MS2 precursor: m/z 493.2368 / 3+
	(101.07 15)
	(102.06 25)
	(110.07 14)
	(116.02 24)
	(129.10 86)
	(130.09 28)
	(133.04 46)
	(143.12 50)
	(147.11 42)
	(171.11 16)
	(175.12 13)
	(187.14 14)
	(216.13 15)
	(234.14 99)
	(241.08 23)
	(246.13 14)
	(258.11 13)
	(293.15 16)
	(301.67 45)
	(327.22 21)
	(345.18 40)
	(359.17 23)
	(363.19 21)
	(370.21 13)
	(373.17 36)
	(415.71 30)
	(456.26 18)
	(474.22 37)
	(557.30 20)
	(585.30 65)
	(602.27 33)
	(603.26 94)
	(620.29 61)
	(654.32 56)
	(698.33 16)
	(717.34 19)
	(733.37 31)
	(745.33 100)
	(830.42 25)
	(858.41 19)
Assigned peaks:
101.07,imm. Q
102.06,imm. E
129.10,y1-H2O
130.09,y1-NH3
133.04,imm. C(cam)
143.12,a2
147.11,y1
171.11,b2
216.13,y2-H2O
234.14,y2
258.11,int(QE)
293.15,b5++
327.22,b3
345.18,y3-H2O
363.19,y3
373.17,b6++
456.26,b4
474.22,y4-H2O
557.30,a5
585.30,b5
603.26,y5-NH3
620.29,y5
717.34,a6
733.37,y6
745.33,b6
830.42,a7
858.41,b7
Proposed sequence: GLREEC(cam)LQEESK
Probability correct: 0.99
Formula: C59H100N18O24S
Theoretical neutral mass: 1476.6879 Da
Share of listed intensity explained: 77%
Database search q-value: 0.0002
Source protein: Intraflagellar transport protein 81 homolog (Ift81, O35594)
Location: 552-563
Taxon: Mus musculus
Observed mass: 1476.689 Da

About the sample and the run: Source species: Mus musculus. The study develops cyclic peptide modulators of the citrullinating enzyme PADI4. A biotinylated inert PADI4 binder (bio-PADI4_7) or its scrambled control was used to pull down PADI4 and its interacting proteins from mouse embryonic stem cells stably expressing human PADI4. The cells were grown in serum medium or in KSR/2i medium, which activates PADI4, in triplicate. Sample conditions: strain: E14 mouse embryonic stem cells; material: cell lysate; genotype: stable expression of human PADI4; extract: cyclic peptide pull-down. The protease used was trypsin. The spectra come from Q Exactive, and fragmentation was by HCD.